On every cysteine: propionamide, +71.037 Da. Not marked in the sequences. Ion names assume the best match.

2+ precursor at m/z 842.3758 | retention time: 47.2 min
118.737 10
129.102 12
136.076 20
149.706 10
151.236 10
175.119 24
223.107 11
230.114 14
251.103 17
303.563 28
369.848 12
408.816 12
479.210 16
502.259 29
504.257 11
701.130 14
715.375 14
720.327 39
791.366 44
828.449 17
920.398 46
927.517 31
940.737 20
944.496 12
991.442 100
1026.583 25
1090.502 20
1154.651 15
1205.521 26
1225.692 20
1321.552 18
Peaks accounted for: 136.076 (Imm-Y) | 175.119 (y1) | 223.107 (a2) | 251.103 (b2) | 479.210 (b4) | 504.257 (y4) | 720.327 (y6) | 791.366 (y7) | 920.398 (y8) | 991.442 (y9) | 1090.502 (y10) | 1205.521 (y11)
Plausible peptides:
1) YSLDDVAEASEQSNR (99%)
Mods: none
Chemical formula: C68H106N20O30
Calculated mass: 1682.7384 Da
Precursor error: -0.8 ppm
Explained intensity: 54%
Cleavages seen: 9 of 14
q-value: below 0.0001
Protein match: U5 small nuclear ribonucleoprotein TSSC4 (TSSC4, Q1LZD3)
Protein positions: 161-175
Precursor neutral mass: 1682.737 Da
Residues the ladder does not order: Y1-S2, L3-D4, S10-E11, Q12-N14

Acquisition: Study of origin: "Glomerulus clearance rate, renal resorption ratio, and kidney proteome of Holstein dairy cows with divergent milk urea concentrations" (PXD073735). The sample analysed here came from Bos taurus. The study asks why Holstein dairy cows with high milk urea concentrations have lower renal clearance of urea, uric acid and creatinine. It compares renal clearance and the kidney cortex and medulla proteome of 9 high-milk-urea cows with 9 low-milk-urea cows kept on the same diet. Sample conditions: strain: German Holstein; material: kidney cortex and medulla; medium: total mixed ration, 15% crude protein. Proteolysis: trypsin. The mass spectrometer was Q Exactive HF.